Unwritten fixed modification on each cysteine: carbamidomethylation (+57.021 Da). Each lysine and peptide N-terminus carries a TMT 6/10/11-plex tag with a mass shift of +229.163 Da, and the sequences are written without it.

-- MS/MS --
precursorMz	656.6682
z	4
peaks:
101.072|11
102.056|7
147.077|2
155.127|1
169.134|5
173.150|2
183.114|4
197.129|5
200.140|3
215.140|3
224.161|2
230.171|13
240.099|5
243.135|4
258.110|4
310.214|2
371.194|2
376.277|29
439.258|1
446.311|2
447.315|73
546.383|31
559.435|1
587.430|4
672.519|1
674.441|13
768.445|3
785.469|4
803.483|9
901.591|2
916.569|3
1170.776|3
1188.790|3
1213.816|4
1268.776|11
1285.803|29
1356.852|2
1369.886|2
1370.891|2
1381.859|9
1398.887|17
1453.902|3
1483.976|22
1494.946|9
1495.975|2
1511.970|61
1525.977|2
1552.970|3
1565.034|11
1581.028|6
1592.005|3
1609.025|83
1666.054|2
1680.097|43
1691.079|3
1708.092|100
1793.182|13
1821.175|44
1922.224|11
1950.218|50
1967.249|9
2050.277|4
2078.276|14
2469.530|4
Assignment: KISNIRDLLPVLEQVAK 99%
Mods: only the fixed ones | Molecular formula: C111[13C]12H214N27[15N]3O31 | Calculated mass: 2622.6405 Da | Bonds covered: 13 of 16 | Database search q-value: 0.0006 | Protein match: Chaperonin GroEL (groEL, Q0KDR7) | Location: 226-242 | Observed mass: 2622.644 Da | Residues whose order the peaks leave open: I2-N4, I5-R6
Labelled peaks: [(376.28, "y1"), (447.32, "y2"), (224.16, "y2 2+"), (546.38, "y3"), (674.44, "y4"), (803.48, "y5"), (916.57, "y6"), (587.43, "b1"), (901.59, "b4"), (1170.78, "b6"), (1285.80, "b7"), (1398.89, "b8"), (1511.97, "b9"), (1609.03, "b10"), (1708.09, "b11"), (1821.18, "b12"), (1950.22, "b13"), (2078.28, "b14"), (785.47, "y5-H2O"), (1268.78, "b7-NH3"), (1381.86, "b8-NH3"), (1494.95, "b9-NH3"), (1592.01, "b10-NH3"), (1691.08, "b11-NH3"), (559.44, "a1"), (672.52, "a2"), (1370.89, "a8"), (1483.98, "a9"), (1581.03, "a10"), (1680.10, "a11"), (1793.18, "a12"), (1922.22, "a13"), (2050.28, "a14"), (169.13, "internal PV-CO"), (197.13, "internal PV"), (215.14, "internal LE-CO"), (240.10, "internal EQ-H2O"), (243.14, "internal LE"), (258.11, "internal EQ"), (310.21, "internal LPV"), (371.19, "internal LEQ"), (439.26, "internal DLLP"), (101.07, "Q immonium"), (102.06, "E immonium"), (230.17, "cleaved tag")]

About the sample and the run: The sample was prepared from Cupriavidus necator H16. Recorded for this sample: strain: H16; material: cells. Digestion of the proteins employed trypsin. Which instrument? Q Exactive. Fragment m/z values are singly charged equivalents where a charge could be assigned, and as recorded otherwise.